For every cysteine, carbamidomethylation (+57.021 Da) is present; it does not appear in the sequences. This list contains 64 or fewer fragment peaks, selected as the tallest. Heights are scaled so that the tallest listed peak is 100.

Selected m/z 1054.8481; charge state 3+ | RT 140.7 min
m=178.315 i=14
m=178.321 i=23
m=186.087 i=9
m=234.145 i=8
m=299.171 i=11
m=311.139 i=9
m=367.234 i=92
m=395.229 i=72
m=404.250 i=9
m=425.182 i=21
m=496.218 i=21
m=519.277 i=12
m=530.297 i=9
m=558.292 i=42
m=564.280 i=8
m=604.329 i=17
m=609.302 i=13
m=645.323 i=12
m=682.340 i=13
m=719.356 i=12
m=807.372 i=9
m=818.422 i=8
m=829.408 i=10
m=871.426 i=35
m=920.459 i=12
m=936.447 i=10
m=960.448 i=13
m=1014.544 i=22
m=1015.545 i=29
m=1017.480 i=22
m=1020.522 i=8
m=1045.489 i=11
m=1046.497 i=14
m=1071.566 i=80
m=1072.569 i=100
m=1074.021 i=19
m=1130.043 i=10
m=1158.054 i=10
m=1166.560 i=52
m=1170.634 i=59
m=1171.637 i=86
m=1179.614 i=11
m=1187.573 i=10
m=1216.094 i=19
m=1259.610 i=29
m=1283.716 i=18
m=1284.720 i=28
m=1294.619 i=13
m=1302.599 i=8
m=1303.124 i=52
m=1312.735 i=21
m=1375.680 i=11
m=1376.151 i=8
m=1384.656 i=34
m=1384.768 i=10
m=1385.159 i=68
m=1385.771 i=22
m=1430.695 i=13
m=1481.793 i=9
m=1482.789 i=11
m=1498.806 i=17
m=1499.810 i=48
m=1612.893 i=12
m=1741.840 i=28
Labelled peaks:
519.277  y4
682.340  y5
829.408  y6
960.448  y7
1187.573  y9
1302.599  y10
1430.695  y11
1741.840  y14
871.426  y14^2
1017.480  y16^2
1074.021  y17^2
1166.560  y19^2
1216.094  y20^2
1259.610  y21^2
1303.124  y22^2
1384.656  y23^2
395.229  b4
558.292  b5
645.323  b6
1158.054  y19-NH3^2
1294.619  y22-NH3^2
1376.151  y23-NH3^2
367.234  a4
530.297  a5
299.171  internal-GQL
1385.159  y23^2 13C
Sequences that fit:
* [-17.0265]-QLGIYSSVGQLYEPVDKDQVMFYKEDK, probability 0.99
Mods: cyclisation to pyroglutamate on the N-terminus | Theoretical neutral mass: 3161.5267 Da | Precursor mass error: -1.3 ppm | Measured neutral mass: 3161.522 Da | Stretches of unproven order: Q1-I4, G9-Q10, Y12-E13, P14-D16, Q19-V20, K24-K27
Probably mixed in: FYNALNTIVGPVVDAEGISK (2+), giving y2 234.145, b2 311.139, y4 404.250, b3 425.182, b4 496.218, y6 604.329, b5 609.302, y7 719.356, y8 818.422, y10 1014.544, y11 1071.566, y12 1170.634, y13 1283.716, y14 1384.768, y15 1498.806

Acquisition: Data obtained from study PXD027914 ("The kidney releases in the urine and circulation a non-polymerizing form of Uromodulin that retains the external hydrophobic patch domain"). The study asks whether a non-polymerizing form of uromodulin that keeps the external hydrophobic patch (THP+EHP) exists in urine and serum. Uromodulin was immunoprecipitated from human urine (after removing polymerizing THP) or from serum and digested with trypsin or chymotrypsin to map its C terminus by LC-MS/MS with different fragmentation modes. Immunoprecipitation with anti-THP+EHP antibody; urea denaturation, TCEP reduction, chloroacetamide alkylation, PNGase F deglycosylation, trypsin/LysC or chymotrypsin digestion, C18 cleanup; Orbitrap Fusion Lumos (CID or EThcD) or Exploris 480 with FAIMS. Sample conditions: organism: Homo sapiens; method: Orbitrap Fusion Lumos, trypsin digest, EThcD. Digestion enzyme: trypsin. Spectra were acquired by HCD fragmentation.